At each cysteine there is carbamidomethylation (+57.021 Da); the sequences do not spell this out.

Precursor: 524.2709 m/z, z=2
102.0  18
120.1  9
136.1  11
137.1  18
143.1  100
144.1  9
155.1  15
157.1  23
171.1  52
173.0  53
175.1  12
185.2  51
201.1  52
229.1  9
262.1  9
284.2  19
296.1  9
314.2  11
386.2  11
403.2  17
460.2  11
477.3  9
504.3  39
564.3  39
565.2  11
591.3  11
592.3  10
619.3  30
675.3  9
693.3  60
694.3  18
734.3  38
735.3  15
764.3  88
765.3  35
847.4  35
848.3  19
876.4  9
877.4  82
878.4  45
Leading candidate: AVLAESYER(+10)
Conf.: 0.99
Not ruled out: nothing close
Mods: a heavy SILAC label on R9; Elemental formula: C39[13C]6H72N8[15N]4O16; Monoisotopic mass: 1046.5272 Da; Precursor mass error: +0.1 ppm; Protein match: Cytoplasmic aconitate hydratase (ACO1, P21399); Residues: 794-802; Species: Homo sapiens; Order taken from the database: A1-V2
Peak annotations: Imm-Y at 136.1, a2 at 143.1, b2 at 171.1, y1 at 185.2, b3 at 284.2, y2-H2O at 296.1, y2 at 314.2, y3-NH3 at 460.2, y3 at 477.3, y4 at 564.3, y4 iso1 at 565.2, y5-H2O at 675.3, y5 at 693.3, y5 iso1 at 694.3, b7 at 734.3, b7 iso1 at 735.3, y6 at 764.3, y6 iso1 at 765.3, y7 at 877.4, y7 iso1 at 878.4

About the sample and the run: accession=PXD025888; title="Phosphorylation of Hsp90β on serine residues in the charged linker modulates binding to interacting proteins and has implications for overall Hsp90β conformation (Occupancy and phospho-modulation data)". The origin of the sample is Homo sapiens. The data come from Orbitrap Fusion. Low-resolution MS/MS; allow 0.5 m/z on fragment masses.